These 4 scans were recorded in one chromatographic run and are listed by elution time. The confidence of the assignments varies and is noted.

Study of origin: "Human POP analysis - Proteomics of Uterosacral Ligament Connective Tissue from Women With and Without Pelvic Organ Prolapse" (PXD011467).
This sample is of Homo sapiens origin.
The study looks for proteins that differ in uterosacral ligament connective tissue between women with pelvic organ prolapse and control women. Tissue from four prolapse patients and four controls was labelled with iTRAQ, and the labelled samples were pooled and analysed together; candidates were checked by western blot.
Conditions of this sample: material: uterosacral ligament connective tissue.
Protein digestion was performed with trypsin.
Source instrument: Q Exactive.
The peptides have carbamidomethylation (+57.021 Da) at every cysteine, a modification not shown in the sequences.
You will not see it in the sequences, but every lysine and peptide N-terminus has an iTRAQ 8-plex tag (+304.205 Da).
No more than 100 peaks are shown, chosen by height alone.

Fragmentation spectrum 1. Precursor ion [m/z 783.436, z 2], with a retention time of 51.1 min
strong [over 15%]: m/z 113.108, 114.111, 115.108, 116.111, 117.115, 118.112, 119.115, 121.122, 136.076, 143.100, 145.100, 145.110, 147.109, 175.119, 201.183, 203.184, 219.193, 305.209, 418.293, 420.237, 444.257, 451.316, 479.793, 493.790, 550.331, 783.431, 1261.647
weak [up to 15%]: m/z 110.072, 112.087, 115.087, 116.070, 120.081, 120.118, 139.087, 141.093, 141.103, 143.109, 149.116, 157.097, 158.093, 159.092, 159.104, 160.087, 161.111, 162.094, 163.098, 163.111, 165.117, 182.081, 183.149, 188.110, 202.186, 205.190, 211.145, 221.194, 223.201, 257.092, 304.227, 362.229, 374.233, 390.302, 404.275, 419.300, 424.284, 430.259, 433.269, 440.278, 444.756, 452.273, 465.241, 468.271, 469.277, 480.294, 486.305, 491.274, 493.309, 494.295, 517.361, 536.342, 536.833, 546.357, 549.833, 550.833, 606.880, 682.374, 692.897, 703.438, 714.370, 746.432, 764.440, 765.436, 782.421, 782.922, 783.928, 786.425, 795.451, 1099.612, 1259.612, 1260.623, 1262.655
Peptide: unidentified

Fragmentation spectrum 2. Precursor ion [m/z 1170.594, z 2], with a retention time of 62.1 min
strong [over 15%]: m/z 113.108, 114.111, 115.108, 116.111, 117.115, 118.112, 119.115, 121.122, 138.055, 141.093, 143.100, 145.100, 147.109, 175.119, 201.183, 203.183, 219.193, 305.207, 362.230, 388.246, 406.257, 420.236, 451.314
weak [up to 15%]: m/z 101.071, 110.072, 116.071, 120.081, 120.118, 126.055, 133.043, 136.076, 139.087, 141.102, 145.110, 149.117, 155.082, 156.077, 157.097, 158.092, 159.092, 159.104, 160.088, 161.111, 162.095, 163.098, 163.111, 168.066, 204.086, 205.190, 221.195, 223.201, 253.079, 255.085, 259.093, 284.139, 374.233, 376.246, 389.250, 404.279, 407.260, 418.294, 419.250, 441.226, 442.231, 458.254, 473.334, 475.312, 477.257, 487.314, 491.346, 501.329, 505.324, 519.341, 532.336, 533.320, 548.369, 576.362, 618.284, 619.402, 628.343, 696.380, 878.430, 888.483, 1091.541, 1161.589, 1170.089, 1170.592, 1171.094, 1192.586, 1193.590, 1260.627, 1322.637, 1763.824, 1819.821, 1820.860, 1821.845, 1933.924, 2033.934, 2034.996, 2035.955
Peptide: TLGPSQEETGGVFLCPWR isolated at M+2
Chance of being right: 0.99
Runners-up: none in contention
Peak identities:
101.071 imm. Q
113.108 reporter
114.111 reporter
115.108 reporter
116.111 reporter
117.115 reporter
118.112 reporter
119.115 reporter
120.118 reporter
121.122 reporter
133.043 imm. C(cam)
158.092 y1-17
159.092 imm. W
175.119 y1
406.257 b1
407.260 b1 M+1
441.226 y3-17
442.231 y3-17 M+1
458.254 y3
491.346 a2
501.329 b2-18
519.341 b2
548.369 a3
576.362 b3
618.284 y4
878.430 y6
1091.541 y9
1192.586 y10
1193.590 y10 M+1
1819.821 y16

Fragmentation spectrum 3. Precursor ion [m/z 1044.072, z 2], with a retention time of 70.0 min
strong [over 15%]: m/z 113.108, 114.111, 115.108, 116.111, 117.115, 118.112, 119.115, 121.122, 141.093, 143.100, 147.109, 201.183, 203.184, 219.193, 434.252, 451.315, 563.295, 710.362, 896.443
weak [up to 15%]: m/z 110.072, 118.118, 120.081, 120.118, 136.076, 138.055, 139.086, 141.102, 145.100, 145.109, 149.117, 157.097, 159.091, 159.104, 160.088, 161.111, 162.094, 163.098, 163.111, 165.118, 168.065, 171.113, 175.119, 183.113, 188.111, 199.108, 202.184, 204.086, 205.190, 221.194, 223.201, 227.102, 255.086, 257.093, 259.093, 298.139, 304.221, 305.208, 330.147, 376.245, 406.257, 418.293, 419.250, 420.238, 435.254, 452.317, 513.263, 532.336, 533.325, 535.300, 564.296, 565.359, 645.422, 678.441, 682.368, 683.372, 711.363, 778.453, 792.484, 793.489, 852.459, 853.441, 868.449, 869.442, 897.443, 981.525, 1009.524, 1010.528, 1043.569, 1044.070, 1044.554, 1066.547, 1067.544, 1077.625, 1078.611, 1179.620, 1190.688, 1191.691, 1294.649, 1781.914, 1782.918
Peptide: EEFWLGLDNLNK isolated at M+1
Chance of being right: 0.99
Runners-up: none in contention
Peak identities:
113.108 reporter
114.111 reporter
115.108 reporter
116.111 reporter
117.115 reporter
118.112 reporter
118.118 reporter
119.115 reporter
120.118 reporter
121.122 reporter
159.091 imm. W
305.208 whole tag
406.257 a1
434.252 b1
435.254 b1 M+1
451.315 y1
452.317 y1 M+1
535.300 a2
563.295 b2
564.296 b2 M+1
565.359 y2
678.441 y3
682.368 a3
683.372 a3 M+1
710.362 b3
711.363 b3 M+1
792.484 y4
793.489 y4 M+1
868.449 a4
896.443 b4
897.443 b4 M+1
981.525 a5
1009.524 b5
1010.528 b5 M+1
1043.569 precursor^2+
1044.070 precursor^2+ M+1
1066.547 b6
1067.544 b6 M+1
1077.625 y7
1179.620 b7
1190.688 y8
1191.691 y8 M+1
1294.649 b8

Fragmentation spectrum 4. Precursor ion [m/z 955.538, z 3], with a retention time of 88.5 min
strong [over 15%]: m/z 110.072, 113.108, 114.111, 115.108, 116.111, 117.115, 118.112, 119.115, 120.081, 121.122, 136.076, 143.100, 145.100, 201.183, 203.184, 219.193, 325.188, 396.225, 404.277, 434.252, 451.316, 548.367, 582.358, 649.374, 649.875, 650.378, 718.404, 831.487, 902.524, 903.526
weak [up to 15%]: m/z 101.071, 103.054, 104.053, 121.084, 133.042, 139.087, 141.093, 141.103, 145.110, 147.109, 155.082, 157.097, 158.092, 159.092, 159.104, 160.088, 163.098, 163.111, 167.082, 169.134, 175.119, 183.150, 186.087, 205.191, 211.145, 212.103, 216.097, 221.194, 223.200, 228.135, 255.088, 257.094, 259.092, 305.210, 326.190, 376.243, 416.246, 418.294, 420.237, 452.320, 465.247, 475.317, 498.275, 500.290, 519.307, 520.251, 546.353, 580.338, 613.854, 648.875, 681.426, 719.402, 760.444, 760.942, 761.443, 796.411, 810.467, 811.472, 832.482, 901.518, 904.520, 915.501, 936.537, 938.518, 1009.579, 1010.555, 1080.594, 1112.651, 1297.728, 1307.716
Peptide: VAAGDLAPINAFIGGLAAQEVMK
Chance of being right: 0.99
Runners-up: none in contention
Peak identities:
101.071 imm. Q
104.053 imm. M
113.108 reporter
114.111 reporter
115.108 reporter
116.111 reporter
117.115 reporter
118.112 reporter
119.115 reporter
121.122 reporter
228.135 internal IGG
305.210 whole tag
325.188 internal PIN
326.190 internal PIN M+1
396.225 internal APIN
404.277 b1
451.316 y1
452.320 y1 M+1
475.317 b2
546.353 b3
582.358 y2
681.426 y3
718.404 b5
719.402 b5 M+1
810.467 y4
811.472 y4 M+1
831.487 b6
902.524 b7
903.526 b7 M+1
938.518 y5
1009.579 y6
1080.594 y7
1112.651 b9
1297.728 b11
1307.716 y10